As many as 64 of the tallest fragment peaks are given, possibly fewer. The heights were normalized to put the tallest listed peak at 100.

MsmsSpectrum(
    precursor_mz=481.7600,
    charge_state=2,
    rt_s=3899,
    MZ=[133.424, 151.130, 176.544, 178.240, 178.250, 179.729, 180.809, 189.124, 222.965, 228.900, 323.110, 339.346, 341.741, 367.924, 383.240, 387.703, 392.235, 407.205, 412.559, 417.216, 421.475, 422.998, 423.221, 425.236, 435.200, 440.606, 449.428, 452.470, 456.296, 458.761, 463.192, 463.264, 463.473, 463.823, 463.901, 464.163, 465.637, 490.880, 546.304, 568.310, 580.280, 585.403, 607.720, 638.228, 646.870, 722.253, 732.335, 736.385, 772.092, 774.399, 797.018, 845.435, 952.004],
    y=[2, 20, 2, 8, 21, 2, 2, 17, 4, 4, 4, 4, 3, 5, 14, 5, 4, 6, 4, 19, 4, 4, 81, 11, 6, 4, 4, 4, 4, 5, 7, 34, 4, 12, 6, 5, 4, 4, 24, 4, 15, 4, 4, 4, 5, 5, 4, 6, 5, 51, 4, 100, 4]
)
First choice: (+42.01)-ALRYPMAV [99%]
Mass error: -0.1 ppm; Explained intensity: 58%; Cleavages seen: 6 of 7; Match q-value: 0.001; Protein: Large ribosomal subunit protein eL36 (RPL36, Q9Y3U8); Taxon: Homo sapiens; Measured neutral mass: 961.505 Da; Residues whose order the peaks leave open: P5-M6
Ion assignments: 189.124 = y2; 417.216 = y4; 580.280 = y5; 736.385 = y6; 425.236 = y7^2; 383.240 = b3; 546.304 = b4; 774.399 = b6; 387.703 = b6^2; 845.435 = b7; 423.221 = b7^2

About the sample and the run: Organism of origin: Homo sapiens. Recorded for this sample: material: CD34-enriched hematopoietic progenitor cells from mobilized blood; clinical group: benign (no hematological malignancy); extract: HLA class I peptides (W6/32 immunoaffinity); method: nano-LC-MS/MS, Orbitrap Fusion Lumos, CID, positive. These peptides were analyzed without prior protease digestion. Fragmentation was done with CID.